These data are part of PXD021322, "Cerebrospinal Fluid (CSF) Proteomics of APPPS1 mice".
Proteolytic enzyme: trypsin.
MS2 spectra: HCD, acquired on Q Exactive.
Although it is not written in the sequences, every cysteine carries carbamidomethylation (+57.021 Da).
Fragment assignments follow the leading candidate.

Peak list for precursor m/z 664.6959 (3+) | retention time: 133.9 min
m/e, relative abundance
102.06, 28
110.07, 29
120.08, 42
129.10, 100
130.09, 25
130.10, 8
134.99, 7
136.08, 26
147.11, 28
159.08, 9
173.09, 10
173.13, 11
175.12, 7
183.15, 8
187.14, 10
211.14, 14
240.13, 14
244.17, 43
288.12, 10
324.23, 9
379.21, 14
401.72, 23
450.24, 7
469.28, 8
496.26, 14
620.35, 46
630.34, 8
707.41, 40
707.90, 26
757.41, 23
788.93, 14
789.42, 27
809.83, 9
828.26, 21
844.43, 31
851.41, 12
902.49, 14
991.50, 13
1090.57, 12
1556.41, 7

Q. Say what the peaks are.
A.
y1 +R	175.12
y4 +GAF	450.24
y6 +GL	620.35
y7 +H	757.41
y7²⁺	379.21
y8 +S	844.43
y9 +F	991.50
y9²⁺	496.26
y10 +V	1090.57
y13²⁺ +PLI	707.41
y14²⁺ +Y	788.93
b2 +TG	159.08
b3 +E	288.12
b7	789.42
b8 +I	902.49
PL-CO internal	183.15
PL internal	211.14
PLI internal	324.23
Imm-E	102.06
Imm-H	110.07
Imm-F	120.08
Imm-Y	136.08

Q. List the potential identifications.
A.
#1 TGEKYPLIVFSHGLGAFR, 99%

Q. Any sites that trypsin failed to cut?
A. 1, located after K4.

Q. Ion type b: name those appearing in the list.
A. b2, b3, b7 and b8.

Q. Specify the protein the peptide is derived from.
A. Platelet-activating factor acetylhydrolase (Pla2g7, Q60963), residues 139 to 156.

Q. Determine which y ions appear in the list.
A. y1, y4, y6, y7, y8, y9, y10, y13 and y14.